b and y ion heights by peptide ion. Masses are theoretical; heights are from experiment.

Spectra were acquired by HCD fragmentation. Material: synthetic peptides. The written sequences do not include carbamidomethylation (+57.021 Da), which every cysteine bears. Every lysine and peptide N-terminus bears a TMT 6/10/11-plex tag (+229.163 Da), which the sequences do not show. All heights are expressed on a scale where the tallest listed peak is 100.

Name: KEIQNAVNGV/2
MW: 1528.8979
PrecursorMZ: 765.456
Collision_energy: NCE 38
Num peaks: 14
175.108 3 y2
289.151 4 y3
536.332 87 b5++
571.850 100 b6++
587.428 4 b1
621.385 25 b7++
678.406 14 b8++
706.917 6 b9++
716.471 8 b2
829.555 4 b3
957.613 6 b4
1071.656 10 b5
1142.693 9 b6
1241.762 3 b7

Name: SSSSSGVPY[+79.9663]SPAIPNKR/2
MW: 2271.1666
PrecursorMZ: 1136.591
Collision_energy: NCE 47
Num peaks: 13
175.119 29 y1
317.202 34 b1
404.234 25 b2
491.266 27 b3
532.377 9 y2
578.298 30 b4
665.330 43 b5
722.352 100 b6
743.473 48 y4
821.420 38 b7
856.557 9 y5
1024.646 16 y7
1111.678 5 y8

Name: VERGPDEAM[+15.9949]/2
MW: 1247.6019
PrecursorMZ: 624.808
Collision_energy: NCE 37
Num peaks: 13
166.053 14 y1
237.090 5 y2
329.239 6 b1
336.206 3 b4++
384.732 1 b5++
442.245 100 b6++
458.281 10 b2
506.767 32 b7++
542.285 16 b8++
614.382 4 b3
883.484 5 b6
920.378 1 y8
1083.563 2 b8